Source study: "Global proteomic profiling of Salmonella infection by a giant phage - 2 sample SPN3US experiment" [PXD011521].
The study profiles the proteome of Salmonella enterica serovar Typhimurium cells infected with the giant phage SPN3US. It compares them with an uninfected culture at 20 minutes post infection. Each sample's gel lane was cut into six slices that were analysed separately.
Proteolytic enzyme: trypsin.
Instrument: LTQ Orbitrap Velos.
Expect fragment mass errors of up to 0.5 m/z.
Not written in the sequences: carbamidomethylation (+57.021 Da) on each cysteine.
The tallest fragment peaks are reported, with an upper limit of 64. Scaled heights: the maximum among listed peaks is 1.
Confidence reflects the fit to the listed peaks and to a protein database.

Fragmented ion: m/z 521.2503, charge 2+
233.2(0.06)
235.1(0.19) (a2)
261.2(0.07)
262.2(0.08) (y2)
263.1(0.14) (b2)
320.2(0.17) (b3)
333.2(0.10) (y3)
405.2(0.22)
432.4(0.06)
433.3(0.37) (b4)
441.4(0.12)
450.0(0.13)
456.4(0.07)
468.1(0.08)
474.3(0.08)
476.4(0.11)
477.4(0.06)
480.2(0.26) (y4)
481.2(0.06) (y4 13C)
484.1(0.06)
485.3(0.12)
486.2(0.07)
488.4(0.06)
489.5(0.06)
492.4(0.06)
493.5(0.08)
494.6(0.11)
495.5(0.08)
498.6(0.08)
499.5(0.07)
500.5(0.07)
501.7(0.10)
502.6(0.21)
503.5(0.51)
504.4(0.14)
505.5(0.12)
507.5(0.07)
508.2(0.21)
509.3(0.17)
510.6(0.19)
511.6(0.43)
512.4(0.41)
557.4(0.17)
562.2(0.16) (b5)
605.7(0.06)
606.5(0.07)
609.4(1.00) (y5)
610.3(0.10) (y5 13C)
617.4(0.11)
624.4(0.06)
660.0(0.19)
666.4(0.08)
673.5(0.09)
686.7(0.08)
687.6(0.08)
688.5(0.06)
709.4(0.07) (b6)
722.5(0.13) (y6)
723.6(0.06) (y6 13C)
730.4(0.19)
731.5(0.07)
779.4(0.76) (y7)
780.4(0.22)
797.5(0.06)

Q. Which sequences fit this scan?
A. DFGIEFASR [99%]

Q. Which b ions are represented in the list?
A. b2, b3, b4, b5 and b6.